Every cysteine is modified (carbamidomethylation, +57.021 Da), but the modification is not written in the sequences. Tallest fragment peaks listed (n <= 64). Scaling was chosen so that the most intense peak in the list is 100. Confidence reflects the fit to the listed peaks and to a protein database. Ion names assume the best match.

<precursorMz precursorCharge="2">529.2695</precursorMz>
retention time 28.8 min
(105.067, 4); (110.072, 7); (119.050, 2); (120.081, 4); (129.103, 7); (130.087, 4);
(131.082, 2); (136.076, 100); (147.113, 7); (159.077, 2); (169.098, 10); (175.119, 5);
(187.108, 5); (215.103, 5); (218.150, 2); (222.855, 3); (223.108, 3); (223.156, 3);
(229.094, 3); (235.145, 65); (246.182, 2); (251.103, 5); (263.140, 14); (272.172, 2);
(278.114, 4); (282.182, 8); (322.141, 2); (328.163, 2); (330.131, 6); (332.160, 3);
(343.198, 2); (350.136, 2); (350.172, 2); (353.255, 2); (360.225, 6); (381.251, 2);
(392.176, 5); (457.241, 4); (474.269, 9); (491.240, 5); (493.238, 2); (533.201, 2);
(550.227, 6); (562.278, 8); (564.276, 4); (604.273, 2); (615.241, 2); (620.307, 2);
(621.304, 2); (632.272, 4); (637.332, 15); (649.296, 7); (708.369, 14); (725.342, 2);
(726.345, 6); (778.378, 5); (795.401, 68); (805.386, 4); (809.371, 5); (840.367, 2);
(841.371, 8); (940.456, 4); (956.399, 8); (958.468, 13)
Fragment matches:
- y1-H2O, 129.103
- y1-NH3, 130.087
- int SA-CO, 131.082
- immonium Y, 136.076
- y1, 147.113
- int SA, 159.077
- int YS-CO, 223.108
- int NN, 229.094
- a2, 235.145
- y2, 246.182
- int YS, 251.103
- b2, 263.140
- int YN, 278.114
- int YSA, 322.141
- int NNV, 328.163
- b3-H2O, 332.160
- y3-NH3, 343.198
- b3, 350.172
- y3, 360.225
- y4-NH3, 457.241
- y4, 474.269
- y5-NH3, 620.307
- y5, 637.332
- y6, 708.369
- y7-NH3, 778.378
- y7, 795.401
- y8-H2O, 940.456
- y8, 958.468
Peptide candidates:
#1 VYSAYNNVK	99%
Calculated monoisotopic mass: 1056.5240 Da; Precursor error: +0.4 ppm; Intensity explained: 71%; Species: Homo sapiens
Likely co-fragmented peptide: VDDYAVGCR (2+), giving y1 175.119, b2 215.103, b3 330.131, y4 491.240, y5 562.278, y6 725.342, y7 840.367

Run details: Organism(s): Homo sapiens. Recorded for this sample: material: bladder tissue; method: LC-MS/MS, Q Exactive HF. Precursors were fragmented using HCD.